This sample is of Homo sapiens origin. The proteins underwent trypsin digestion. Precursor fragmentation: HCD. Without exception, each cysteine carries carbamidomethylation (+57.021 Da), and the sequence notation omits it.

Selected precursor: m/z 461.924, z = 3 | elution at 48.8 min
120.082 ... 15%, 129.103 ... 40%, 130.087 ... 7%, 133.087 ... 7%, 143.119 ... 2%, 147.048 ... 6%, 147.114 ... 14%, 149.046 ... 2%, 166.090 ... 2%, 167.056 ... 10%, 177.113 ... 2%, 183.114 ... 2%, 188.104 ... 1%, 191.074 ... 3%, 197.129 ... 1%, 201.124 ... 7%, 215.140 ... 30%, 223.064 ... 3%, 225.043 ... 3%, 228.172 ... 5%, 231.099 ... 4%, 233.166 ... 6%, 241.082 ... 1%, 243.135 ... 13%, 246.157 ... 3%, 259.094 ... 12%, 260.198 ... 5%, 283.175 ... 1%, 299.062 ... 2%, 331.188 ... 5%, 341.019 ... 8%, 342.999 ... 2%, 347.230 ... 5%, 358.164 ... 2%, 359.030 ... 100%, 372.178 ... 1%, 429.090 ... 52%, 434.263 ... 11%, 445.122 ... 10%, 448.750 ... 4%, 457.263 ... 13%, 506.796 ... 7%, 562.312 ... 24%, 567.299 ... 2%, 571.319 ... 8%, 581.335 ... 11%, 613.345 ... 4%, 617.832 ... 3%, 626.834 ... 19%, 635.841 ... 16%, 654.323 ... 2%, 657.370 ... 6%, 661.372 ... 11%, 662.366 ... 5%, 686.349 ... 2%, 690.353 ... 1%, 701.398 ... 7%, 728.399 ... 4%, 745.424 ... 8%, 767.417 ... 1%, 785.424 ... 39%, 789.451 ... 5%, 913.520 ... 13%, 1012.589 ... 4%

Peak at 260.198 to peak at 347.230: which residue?
Between the peaks lies a gap of 87.032, matching serine (S), for which the residue mass is 87.032.

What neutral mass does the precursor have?
(m/z − 1.00728) × 3 = 1382.750 Da.

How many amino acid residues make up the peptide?
It contains 12 residues.

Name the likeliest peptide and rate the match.
1. LEEVKGFFSSLK, 99%

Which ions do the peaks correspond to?
imm F (120.082); y1-H2O (129.103); y1-NH3 (130.087); y1 (147.114); internal SL-H2O (183.114); internal SL (201.124); a2 (215.140); internal VK (228.172); internal EE-CO (231.099); internal EE-H2O (241.082); b2 (243.135); internal EE (259.094); y2 (260.198); y3 (347.230); internal EEV (358.164); b3 (372.178); y4 (434.263); y8-NH3++ (448.750); y8++ (457.263); y9++ (506.796); y10-H2O++ (562.312); y10++ (571.319); y5 (581.335); y11-H2O++ (626.834); y11++ (635.841); y6 (728.399); y7-H2O (767.417); y7 (785.424); y8 (913.520); y9 (1012.589)

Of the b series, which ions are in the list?
b2 and b3.